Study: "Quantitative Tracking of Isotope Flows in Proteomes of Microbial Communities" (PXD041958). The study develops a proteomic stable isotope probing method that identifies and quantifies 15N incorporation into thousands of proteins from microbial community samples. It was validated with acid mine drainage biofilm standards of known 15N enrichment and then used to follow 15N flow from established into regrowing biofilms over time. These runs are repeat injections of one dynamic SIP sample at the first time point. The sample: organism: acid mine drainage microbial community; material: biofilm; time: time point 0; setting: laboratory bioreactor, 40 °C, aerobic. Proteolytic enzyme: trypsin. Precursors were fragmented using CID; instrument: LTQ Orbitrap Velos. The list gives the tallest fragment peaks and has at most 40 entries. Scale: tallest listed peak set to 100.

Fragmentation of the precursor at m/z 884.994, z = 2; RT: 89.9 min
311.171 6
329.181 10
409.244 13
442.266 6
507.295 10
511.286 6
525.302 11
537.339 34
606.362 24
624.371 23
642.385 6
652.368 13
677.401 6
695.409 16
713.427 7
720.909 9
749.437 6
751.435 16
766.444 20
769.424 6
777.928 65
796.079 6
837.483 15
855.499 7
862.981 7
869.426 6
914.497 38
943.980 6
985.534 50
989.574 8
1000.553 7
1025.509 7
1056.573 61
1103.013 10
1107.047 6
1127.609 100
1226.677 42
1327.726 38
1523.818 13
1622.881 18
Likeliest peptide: TINLTVAAAYVDKYVK (confident)
Molecular formula: C82H133N19O24
Theoretical neutral mass: 1767.9771 Da
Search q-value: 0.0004
Neutral mass: 1767.973 Da
Residues the ladder does not order: T1-I2
Fragment matches:
mz,ion
311.171,b3-H2O
329.181,b3
409.244,y3
442.266,b4
525.302,b5-H2O
537.339,y4
624.371,b6-H2O
642.385,b6
652.368,y5
695.409,b7-H2O
720.909,y13^2
751.435,y6
766.444,b8-H2O
769.424,y14-NH3^2
777.928,y14^2
837.483,b9-H2O
855.499,b9
914.497,y7
985.534,y8
1000.553,b10-H2O
1056.573,y9
1127.609,y10
1226.677,y11
1327.726,y12
1523.818,b14
1622.881,b15